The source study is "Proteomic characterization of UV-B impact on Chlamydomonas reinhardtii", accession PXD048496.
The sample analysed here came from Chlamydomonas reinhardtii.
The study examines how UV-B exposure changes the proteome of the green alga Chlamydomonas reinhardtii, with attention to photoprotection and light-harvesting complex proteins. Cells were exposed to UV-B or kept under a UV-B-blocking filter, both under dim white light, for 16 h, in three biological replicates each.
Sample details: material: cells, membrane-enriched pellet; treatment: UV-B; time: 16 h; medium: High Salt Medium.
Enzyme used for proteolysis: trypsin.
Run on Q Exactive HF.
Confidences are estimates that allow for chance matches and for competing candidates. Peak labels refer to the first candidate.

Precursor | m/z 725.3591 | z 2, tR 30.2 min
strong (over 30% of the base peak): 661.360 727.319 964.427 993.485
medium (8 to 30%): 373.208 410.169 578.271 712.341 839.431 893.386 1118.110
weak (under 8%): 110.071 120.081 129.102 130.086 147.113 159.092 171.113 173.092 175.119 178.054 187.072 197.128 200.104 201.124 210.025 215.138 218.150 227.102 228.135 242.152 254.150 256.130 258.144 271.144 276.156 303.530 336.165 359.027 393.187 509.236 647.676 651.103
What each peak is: 110.07 immonium H, 129.10 y1-H2O, 130.09 y1-NH3, 147.11 y1, 159.09 immonium W, 171.11 a2, 258.14 y2-H2O, 276.16 y2, 336.17 b3, 373.21 y3, 393.19 b4, 578.27 b6, 893.39 b8, 964.43 b9
Suggested sequence: [Formyl]-AVHGANWEALPEK
Estimated probability: 75%
Other contenders: anything else, 25%